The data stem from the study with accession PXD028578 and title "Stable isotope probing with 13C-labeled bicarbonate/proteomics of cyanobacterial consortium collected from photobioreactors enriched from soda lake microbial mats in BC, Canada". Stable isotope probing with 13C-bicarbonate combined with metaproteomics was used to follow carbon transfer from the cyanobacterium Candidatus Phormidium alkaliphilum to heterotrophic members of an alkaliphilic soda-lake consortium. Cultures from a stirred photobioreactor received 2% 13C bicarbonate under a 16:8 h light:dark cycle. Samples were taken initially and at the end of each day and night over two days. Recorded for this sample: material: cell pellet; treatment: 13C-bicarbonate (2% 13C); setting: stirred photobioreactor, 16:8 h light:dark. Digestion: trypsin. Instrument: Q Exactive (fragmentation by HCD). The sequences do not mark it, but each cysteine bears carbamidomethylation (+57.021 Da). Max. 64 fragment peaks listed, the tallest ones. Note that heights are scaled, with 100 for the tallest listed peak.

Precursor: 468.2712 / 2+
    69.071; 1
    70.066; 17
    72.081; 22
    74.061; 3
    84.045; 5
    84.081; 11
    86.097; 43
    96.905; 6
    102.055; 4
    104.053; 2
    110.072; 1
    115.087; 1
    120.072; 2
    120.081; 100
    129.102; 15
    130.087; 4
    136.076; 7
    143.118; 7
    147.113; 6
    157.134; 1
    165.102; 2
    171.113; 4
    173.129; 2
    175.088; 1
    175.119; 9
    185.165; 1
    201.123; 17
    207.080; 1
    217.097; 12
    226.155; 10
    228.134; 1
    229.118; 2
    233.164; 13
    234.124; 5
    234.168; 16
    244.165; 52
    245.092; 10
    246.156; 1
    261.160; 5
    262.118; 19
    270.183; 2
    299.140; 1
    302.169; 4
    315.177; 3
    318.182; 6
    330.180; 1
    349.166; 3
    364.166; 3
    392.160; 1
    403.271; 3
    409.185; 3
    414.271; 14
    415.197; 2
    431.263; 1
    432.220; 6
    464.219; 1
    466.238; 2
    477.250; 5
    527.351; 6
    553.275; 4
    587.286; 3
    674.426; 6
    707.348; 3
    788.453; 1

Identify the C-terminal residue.
Lysine, written K.

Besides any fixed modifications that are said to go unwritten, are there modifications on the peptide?
None.

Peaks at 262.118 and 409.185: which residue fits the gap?
The gap amounts to 147.067; the matching residue is phenylalanine (F) at residue mass 147.068.

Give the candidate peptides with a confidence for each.
FNFIGIPK
P(correct): 99%

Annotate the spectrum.
147.113 = y1+, 244.165 = y2+, 414.271 = y4+, 527.351 = y5+, 674.426 = y6+, 262.118 = b2+, 409.185 = b3+, 129.102 = y1-H2O+, 130.087 = y1-NH3+, 226.155 = y2-H2O+, 245.092 = b2-NH3+, 392.160 = b3-NH3+, 234.124 = a2+, 143.118 = IG-CO internal, 171.113 = IG internal, 233.164 = FI-CO internal, 261.160 = FI internal, 318.182 = FIG internal, 431.263 = FIGI internal, 432.220 = NFIG internal, 70.066 = P immonium, 84.081 = K-NH3 immonium, 86.097 = L/I immonium, 120.081 = F immonium

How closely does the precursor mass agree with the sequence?
Against the calculated m/z of 468.2711, the error is +0.2 ppm.